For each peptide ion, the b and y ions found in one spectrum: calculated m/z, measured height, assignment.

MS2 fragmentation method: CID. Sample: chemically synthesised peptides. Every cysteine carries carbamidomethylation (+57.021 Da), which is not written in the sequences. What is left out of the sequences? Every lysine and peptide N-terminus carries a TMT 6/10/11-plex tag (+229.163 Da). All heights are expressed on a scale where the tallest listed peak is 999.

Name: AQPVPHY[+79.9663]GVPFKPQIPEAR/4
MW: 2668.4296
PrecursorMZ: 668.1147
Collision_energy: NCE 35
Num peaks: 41
246.1561 170 y_2
301.2073 50 b_1
405.7271 10 y_7(2+)
429.2659 250 b_2
430.2530 200 b_6(2+)
471.2802 10 y_10(3+)
472.2514 70 y_4
526.3187 70 b_3
551.7678 150 b_7(2+)
580.2786 320 b_8(2+)
584.3560 80 y_8(2+)
585.3355 20 y_5
604.3200 20 y_13(3+)
620.6707 170 b_12(3+)
625.3871 879 b_4
629.8128 250 b_9(2+)
650.0063 140 y_14(3+)
653.0215 60 b_13(3+)
657.8902 20 y_9(2+)
682.3572 939 y_15(3+)
695.7078 30 b_14(3+)
706.4166 999 y_10(2+)
715.3800 20 y_16(3+)
733.4025 140 b_15(3+)
747.7310 40 y_17(3+)
751.8734 20 b_11(2+)
755.9508 50 y_11(2+)
765.7534 20 b_16(3+)
784.4615 350 y_12(2+)
808.7676 659 b_17(3+)
810.4468 240 y_7
832.4466 50 b_18(3+)
859.4988 20 b_6
905.9764 290 y_13(2+)
930.5023 90 b_12(2+)
974.5058 100 y_14(2+)
1023.0322 200 y_15(2+)
1099.6000 20 b_15(2+)
1167.7047 60 y_8
1258.6183 20 b_9
1411.8259 20 y_10

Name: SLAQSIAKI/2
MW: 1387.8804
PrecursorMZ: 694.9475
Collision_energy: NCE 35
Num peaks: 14
317.2022 120 b_1
430.2863 170 b_2
489.3598 130 y_2
501.3234 190 b_3
560.3969 250 y_3
629.3820 999 b_4
673.4810 110 y_4
716.4140 150 b_5
760.5130 240 y_5
829.4981 140 b_6
888.5716 180 y_6
900.5352 140 b_7
959.6087 210 y_7
1072.6927 100 y_8

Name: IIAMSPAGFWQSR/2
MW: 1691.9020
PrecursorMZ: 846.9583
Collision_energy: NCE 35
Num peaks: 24
262.1510 10 y_2
343.2543 659 b_1
390.2096 30 y_3
456.3383 529 b_2
474.7379 10 y_8(2+)
527.3754 719 b_3
576.2889 90 y_4
658.4160 569 b_4
675.8348 20 y_12(2+)
723.3573 40 y_5
745.4479 709 b_5
780.3787 160 y_6
851.4158 20 y_7
913.5378 110 b_7
948.4686 959 y_8
970.5593 130 b_8
1035.5006 789 y_9
1117.6277 230 b_9
1166.5411 629 y_10
1237.5782 829 y_11
1303.7070 80 b_10
1350.6624 999 y_12
1431.7656 40 b_11
1518.7976 50 b_12

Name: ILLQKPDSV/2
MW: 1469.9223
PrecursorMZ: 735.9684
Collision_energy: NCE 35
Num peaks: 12
343.2543 80 b_1
456.3383 80 b_2
527.8730 220 b_5(2+)
569.4224 70 b_3
633.9129 999 b_7(2+)
677.4290 40 b_8(2+)
697.4810 60 b_4
774.4559 50 y_5
902.5145 50 y_6
1015.5985 70 y_7
1054.7389 30 b_5
1128.6826 100 y_8

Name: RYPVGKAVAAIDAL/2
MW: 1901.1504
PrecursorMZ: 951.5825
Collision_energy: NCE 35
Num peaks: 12
386.2713 33 b_1
615.8898 133 b_7(2+)
665.4240 233 b_8(2+)
700.9426 500 b_9(2+)
743.4298 33 y_8
745.4558 33 b_4
850.5166 999 b_12(2+)
886.0352 33 b_13(2+)
1157.7091 33 y_10
1353.8303 33 y_12
1471.9149 33 b_10
1516.8937 33 y_13

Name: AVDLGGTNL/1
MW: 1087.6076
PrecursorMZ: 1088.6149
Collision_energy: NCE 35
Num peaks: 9
400.2757 130 b_2
515.3027 999 b_3
574.3195 10 y_6
628.3867 320 b_4
685.4082 260 b_5
742.4297 230 b_6
788.4149 50 y_8
843.4774 300 b_7
957.5203 539 b_8